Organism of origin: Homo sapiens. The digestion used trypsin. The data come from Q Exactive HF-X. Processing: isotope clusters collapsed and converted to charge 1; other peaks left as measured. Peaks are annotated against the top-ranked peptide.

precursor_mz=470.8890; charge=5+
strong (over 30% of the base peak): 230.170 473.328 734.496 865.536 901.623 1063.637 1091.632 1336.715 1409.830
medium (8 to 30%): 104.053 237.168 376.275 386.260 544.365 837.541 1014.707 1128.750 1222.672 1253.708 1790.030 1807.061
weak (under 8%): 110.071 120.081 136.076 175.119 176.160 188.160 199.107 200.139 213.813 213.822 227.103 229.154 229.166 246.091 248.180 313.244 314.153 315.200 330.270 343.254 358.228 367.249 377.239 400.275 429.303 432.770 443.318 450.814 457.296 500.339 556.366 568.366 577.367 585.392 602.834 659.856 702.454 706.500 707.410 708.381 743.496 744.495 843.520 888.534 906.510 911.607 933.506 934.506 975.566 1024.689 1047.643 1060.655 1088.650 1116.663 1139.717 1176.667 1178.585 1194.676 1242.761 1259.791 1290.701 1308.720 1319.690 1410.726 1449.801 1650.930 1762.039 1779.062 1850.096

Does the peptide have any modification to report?
Yes, it carries a TMT 6/10/11-plex tag on the N-terminus, a TMT 6/10/11-plex tag on K2, a TMT 6/10/11-plex tag on K9 and a TMT 6/10/11-plex tag on K12.

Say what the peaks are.
1091.632 -> b5, 230.170 -> intact tag, 865.536 -> b3, 473.328 -> y2, 901.623 -> y4, 1336.715 -> b7, 1063.637 -> a5, 734.496 -> b2, 1222.672 -> b6, 376.275 -> y1, 1128.750 -> y6, 837.541 -> a3, 104.053 -> imm M, 1014.707 -> y5, 1790.030 -> b9-NH3, 544.365 -> y3, 1807.061 -> b9, 237.168 -> y2++, 1194.676 -> a6, 1308.720 -> a7, 1319.690 -> b7-NH3, 1259.791 -> y7, 706.500 -> a2, 227.103 -> internal PE, 585.392 -> internal NIK[TMT6plex], 429.303 -> internal K[TMT6plex]A, 659.856 -> b7-H2O++, 120.081 -> imm F, 1779.062 -> a9, 377.239 -> b1, 246.091 -> internal MN, 199.107 -> internal PE-CO, 1449.801 -> b8, 602.834 -> b6-H2O++, 556.366 -> y6-NH3++, 1242.761 -> y7-NH3

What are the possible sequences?
[TMT6plex]-FK[TMT6plex]MPEMNIK[TMT6plex]APK[TMT6plex]
Certainty: 0.99